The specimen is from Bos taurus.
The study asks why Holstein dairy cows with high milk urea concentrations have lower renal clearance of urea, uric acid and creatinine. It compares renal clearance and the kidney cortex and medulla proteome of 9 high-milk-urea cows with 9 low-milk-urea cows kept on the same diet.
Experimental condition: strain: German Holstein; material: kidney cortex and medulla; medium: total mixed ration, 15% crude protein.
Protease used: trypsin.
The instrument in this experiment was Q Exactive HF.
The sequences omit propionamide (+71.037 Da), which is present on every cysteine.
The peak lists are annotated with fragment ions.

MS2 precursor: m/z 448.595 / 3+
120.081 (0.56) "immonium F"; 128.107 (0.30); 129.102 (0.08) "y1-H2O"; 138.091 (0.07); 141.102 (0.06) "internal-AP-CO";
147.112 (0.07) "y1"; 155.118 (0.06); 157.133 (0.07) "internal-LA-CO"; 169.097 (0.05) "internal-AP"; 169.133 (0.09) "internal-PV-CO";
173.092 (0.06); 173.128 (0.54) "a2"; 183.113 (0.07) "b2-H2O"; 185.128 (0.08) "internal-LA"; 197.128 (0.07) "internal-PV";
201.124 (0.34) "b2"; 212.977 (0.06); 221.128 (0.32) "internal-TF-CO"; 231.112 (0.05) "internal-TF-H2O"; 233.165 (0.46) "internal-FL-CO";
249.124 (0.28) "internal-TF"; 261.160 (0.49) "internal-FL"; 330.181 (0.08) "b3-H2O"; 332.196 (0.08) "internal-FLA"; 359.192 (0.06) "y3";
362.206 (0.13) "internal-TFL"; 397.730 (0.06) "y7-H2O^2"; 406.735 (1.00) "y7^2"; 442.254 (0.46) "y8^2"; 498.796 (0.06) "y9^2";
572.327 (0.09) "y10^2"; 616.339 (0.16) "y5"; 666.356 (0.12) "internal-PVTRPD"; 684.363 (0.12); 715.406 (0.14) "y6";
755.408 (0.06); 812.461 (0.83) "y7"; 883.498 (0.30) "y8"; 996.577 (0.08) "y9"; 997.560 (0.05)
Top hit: VTFLAPVTRPDK
Assignment confidence: near certain
Chemical formula: C62H102N16O17; Calculated monoisotopic mass: 1342.7609 Da; Bonds covered: 8 of 11; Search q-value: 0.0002; Stretches of unproven order: V1-T2, T8-R9, P10-D11